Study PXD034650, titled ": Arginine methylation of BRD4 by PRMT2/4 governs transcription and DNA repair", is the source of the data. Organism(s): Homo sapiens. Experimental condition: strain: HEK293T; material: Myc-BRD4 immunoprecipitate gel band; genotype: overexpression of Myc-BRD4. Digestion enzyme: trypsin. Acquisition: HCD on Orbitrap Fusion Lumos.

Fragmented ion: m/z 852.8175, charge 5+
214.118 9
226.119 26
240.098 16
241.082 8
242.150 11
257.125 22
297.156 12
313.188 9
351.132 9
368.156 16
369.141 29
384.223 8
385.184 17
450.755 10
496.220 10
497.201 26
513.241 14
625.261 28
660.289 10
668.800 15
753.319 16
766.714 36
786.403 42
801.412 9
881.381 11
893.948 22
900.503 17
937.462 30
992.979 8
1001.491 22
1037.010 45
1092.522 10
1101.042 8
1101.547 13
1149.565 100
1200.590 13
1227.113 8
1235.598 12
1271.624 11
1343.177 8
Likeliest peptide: [Gln->pyro-Glu]-QEQQQQQQQQAAAVAAAATPQAQSSQPQSMLDQQRELAR - 90%
Elemental formula: C173H283N59O65S; Matched intensity: 85%; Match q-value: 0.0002; Residues whose order the peaks leave open: Q1-E2, Q8-A17, A18-T19, S25-Q26, P27-D32, Q33-R39
Assigned peaks:
* 214.12 = internal AAA
* 226.12 = internal PQ
* 241.08 = b2
* 242.15 = internal AAV
* 257.13 = internal QQ
* 297.16 = internal PQA
* 313.19 = internal AAAV
* 351.13 = b3-18
* 369.14 = b3
* 385.18 = internal QQQ
* 450.76 = y7(2+)
* 497.20 = b4
* 513.24 = internal QQQQ
* 625.26 = b5
* 753.32 = b6
* 766.71 = y20(3+)
* 786.40 = y13(2+)
* 881.38 = b7
* 893.95 = y15(2+)
* 900.50 = y7
* 937.46 = y16(2+)
* 992.98 = y17-17(2+)
* 1001.49 = y17(2+)
* 1037.01 = y18(2+)
* 1092.52 = y19-17(2+)
* 1101.04 = y19(2+)
* 1101.55 = y19(2+) iso1
* 1149.57 = y20(2+)
* 1227.11 = y22-17(2+)
* 1235.60 = y22(2+)